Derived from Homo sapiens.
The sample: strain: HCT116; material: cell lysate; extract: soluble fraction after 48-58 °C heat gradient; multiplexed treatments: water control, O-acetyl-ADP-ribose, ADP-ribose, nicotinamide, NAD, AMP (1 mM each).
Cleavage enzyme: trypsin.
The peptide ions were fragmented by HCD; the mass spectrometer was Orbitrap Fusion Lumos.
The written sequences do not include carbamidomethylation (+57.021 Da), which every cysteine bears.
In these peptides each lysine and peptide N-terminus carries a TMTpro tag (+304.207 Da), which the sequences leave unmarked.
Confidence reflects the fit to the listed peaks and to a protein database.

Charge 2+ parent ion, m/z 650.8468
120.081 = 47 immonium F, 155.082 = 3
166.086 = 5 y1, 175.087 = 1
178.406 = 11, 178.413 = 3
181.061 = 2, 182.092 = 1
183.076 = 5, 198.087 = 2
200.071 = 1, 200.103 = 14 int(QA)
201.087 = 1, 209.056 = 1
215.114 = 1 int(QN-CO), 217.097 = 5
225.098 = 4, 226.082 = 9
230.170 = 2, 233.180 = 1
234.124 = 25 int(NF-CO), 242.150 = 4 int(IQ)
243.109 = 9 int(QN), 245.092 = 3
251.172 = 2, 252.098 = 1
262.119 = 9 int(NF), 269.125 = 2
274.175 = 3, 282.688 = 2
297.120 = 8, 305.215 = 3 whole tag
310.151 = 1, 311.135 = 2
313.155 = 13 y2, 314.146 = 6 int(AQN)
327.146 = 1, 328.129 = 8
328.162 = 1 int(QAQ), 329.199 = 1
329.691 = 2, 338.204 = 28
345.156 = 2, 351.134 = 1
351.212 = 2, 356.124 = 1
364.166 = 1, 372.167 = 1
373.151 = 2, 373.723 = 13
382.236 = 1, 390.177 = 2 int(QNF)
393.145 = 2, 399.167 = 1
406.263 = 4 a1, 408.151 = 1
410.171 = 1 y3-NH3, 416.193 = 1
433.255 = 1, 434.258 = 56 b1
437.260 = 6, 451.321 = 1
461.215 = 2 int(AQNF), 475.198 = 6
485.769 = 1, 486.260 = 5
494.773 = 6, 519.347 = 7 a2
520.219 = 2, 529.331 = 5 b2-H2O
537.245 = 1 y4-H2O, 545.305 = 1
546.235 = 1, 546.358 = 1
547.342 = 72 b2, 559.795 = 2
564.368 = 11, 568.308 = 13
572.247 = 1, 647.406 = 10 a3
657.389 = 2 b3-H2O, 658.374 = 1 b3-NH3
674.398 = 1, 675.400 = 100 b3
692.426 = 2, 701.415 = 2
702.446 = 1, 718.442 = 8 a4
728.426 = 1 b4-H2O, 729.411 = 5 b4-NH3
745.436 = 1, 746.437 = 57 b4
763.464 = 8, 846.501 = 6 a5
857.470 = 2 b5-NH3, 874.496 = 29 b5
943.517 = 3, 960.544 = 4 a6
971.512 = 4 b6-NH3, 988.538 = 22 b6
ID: EIQAQNFF (prob. 0.99)
Chemical formula: C54[13C]7H90N12[15N]2O17
Theoretical neutral mass: 1299.6784 Da
Matched intensity: 70%
Cleavages seen: 7 of 7
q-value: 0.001
Source protein: N-acetyl-D-glucosamine kinase (NAGK, Q9UJ70)
Organism: Homo sapiens
Observed mass: 1299.679 Da
Specificity: one end was not made by the enzyme